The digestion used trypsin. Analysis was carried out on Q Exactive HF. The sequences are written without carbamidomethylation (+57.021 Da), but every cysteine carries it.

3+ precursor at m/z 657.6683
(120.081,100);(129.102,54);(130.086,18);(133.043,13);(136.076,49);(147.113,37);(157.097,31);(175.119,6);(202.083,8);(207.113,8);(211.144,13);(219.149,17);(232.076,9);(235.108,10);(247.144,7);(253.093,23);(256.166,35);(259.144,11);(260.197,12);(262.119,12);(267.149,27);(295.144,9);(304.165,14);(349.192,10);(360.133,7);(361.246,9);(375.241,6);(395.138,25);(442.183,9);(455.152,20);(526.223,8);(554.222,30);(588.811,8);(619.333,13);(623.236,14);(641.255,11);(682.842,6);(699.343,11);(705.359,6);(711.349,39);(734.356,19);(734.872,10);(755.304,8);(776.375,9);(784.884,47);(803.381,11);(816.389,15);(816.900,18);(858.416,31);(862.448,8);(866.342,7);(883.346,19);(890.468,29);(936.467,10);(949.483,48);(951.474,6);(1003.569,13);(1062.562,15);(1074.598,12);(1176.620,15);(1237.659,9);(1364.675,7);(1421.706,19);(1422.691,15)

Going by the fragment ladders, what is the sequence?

The precursor at m/z 657.6683, charge 3+, has a neutral mass of 1969.983 Da.

Reading from the C-terminal end, the y series starts at water plus a proton (19.018):
y1 147.113: +128.095 = K
y2 260.197: +113.084 = L/I
y3 361.246: +101.049 = T
y5 619.333: +258.087 = possibly E + E
y6 734.356: +115.023 = D
y7 862.448: +128.092 = K
y8 949.483: +87.035 = S
y9 1062.562: +113.079 = L/I
y10 1176.620: +114.058 = N
y12 1364.675: +188.055 = possibly G + M
y13 1421.706: +57.031 = G
Delta mass, final y ion to intact peptide (MH+): 549.28 = a gap, left open

Beginning at a proton (1.007), read the b ions from the N-terminus:
b ion 157.097: +156.090 = possibly R, or G + V
b ion 256.166: +99.069 = V
b ion 1237.659: +981.493 = a gap, left open

From b 256.166, y 1421.706 and the neutral mass: 294.13 = possibly F + F

These steps get as far as [gap 156.090]V[gap 294.13]G[gap 188.055]NLSKD[gap 258.087]TLK, leaving the gaps open. L = Leu or Ile.

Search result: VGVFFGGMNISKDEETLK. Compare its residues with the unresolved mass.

- VG: calculated 156.090, observed 156.090
- FF: calculated 294.137, observed 294.13
- GM: calculated 188.062, observed 188.055
- EE: calculated 258.085, observed 258.087
Calculated mass 1969.982 Da; observed 1969.983 Da.

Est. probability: 99%
Ions assigned: F immonium = 120.081, a2 = 129.102, y1-NH3 = 130.086, y1 = 147.113, b2 = 157.097, VF-CO internal = 219.149, VF internal = 247.144, b3 = 256.166, y2 = 260.197, FGG internal = 262.119, FF-CO internal = 267.149, FF internal = 295.144, GVF internal = 304.165, GGMN internal = 360.133, y3 = 361.246, y10++ = 588.811, y5 = 619.333, y12++ = 682.842, y13++ = 711.349, y6 = 734.356, y14-NH3++ = 776.375, y14++ = 784.884, y15++ = 858.416, y7 = 862.448, y17++ = 936.467, y8 = 949.483, y9 = 1062.562, y10 = 1176.620, b12 = 1237.659, y12 = 1364.675, y13 = 1421.706